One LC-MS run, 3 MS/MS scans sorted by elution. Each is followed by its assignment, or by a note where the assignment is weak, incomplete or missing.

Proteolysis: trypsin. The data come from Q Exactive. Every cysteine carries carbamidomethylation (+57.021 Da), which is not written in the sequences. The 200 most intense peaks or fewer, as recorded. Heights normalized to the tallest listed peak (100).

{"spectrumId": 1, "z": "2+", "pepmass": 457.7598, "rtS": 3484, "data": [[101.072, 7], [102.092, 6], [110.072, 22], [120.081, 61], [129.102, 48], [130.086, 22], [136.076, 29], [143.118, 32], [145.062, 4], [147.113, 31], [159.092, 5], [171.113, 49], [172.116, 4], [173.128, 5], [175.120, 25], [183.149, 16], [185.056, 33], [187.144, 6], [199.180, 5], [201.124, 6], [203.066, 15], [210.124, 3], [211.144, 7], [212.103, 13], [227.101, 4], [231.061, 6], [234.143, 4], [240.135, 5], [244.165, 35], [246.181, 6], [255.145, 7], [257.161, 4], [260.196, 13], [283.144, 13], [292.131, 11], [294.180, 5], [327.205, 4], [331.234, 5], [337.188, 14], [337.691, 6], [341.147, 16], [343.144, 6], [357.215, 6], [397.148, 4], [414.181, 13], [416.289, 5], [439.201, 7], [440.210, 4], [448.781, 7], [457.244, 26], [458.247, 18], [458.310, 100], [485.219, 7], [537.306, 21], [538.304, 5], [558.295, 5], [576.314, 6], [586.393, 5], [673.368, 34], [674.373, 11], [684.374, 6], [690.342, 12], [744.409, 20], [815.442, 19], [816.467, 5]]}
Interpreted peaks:
y(1)-H2O 129.10
y(1)-NH3 130.09
a(2) 143.12
y(1) 147.11
b(2) 171.11
b(2) iso1 172.12
int. AAP 240.14
y(2) 260.20
y(3) 331.23
y(6)^2+ 337.19
y(6)^2+ iso1 337.69
int. PNM 343.14
int. APNM 414.18
y(5) 576.31
y(6) 673.37
y(6) iso1 674.37
y(7) 744.41
y(8) 815.44
Hits:
* VAAPNMALK [high, 98%]

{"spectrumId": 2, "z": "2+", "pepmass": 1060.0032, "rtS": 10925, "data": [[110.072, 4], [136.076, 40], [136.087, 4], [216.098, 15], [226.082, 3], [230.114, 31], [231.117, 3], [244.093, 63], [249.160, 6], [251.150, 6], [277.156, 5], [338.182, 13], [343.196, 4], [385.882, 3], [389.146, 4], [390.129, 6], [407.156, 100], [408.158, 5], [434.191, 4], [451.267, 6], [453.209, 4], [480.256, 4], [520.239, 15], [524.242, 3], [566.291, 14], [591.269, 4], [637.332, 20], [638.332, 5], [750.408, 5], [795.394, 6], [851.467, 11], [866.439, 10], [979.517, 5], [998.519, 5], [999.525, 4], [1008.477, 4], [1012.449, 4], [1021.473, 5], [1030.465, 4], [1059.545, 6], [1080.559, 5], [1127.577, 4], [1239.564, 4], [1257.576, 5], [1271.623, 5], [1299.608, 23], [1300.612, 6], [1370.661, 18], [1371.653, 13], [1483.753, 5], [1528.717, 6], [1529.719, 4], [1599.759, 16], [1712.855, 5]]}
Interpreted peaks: no assignments
Hits: no reliable match

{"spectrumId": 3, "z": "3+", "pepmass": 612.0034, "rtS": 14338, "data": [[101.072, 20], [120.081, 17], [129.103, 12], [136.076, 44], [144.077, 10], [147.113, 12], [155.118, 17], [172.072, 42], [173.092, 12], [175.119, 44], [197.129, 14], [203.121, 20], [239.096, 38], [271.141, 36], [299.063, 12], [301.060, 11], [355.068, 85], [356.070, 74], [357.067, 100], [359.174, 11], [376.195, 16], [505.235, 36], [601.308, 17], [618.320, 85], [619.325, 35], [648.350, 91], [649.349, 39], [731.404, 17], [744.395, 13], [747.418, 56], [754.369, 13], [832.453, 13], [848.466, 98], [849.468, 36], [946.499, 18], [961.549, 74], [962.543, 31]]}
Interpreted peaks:
imm. Q 101.07
imm. F 120.08
y(1) 175.12
a(2) 203.12
b(3) 359.17
y(3) 376.20
y(4) 505.24
y(5) 618.32
y(5) iso1 619.33
y(6) 731.40
y(7) 832.45
y(8) 946.50
Hits:
* VMQLFGLVNTLLENSR [high, 98%]